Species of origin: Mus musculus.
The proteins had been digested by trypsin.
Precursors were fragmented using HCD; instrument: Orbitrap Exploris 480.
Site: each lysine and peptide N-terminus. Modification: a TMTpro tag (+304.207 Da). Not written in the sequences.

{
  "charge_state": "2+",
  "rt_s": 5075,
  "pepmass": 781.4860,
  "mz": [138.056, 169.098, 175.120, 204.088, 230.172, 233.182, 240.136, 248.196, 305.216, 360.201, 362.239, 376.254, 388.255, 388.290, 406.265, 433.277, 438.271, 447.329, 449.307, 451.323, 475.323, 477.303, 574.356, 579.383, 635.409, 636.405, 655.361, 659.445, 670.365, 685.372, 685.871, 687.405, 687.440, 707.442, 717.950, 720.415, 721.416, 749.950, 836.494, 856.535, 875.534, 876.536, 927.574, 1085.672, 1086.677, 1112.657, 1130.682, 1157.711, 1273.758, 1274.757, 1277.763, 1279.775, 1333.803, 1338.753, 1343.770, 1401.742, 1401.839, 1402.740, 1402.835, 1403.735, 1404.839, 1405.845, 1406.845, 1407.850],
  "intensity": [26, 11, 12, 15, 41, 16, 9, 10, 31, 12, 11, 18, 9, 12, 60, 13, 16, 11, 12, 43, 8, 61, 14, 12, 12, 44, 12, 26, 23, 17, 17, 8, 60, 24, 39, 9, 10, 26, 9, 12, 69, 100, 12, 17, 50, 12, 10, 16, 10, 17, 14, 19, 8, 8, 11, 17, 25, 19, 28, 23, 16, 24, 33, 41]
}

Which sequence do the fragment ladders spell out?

The uncharged mass of the precursor at m/z 781.4860 (2+) is 1560.957 Da.

y ladder (C-terminus first), start = water + proton (19.018):
y1 451.323: +432.305 = K(+304.21)
y2 579.383: +128.060 = Q
y3 636.405: +57.022 = G
y4 707.442: +71.037 = A
y6 875.534: +168.092 = tentatively A + P, order unknown
y8 1085.672: +210.138 = tentatively L/I + P, order unknown
From: last y ion; to: whole peptide (MH+); difference: 476.29 = tentatively A + T, after taking off the terminal +304.21, order unknown

b-ion series, N-terminus onward, starting at 1.007 (a proton):
b1 406.265: +405.258 = T with the terminal +304.21
b2 477.303: +71.038 = A
b3 574.356: +97.053 = P
b4 687.440: +113.084 = L/I

Reading, N- to C-terminus: TAPL[gap 168.092]AGQK (unresolved stretches are given as masses). Read L as L or I.

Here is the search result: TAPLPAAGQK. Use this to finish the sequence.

PA weighs 168.090, for the gap of 168.092.
The peptide's calculated mass is 1560.948 Da.

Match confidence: 99%
Peak identities: y1 451.323; y2 579.383; y3 636.405; y4 707.442; y6 875.534; y6(2+) 438.271; y8 1085.672; b1 406.265; b2 477.303; b3 574.356; b4 687.440; a2 449.307; a4 659.445; PAA internal 240.136; cleaved tag 305.216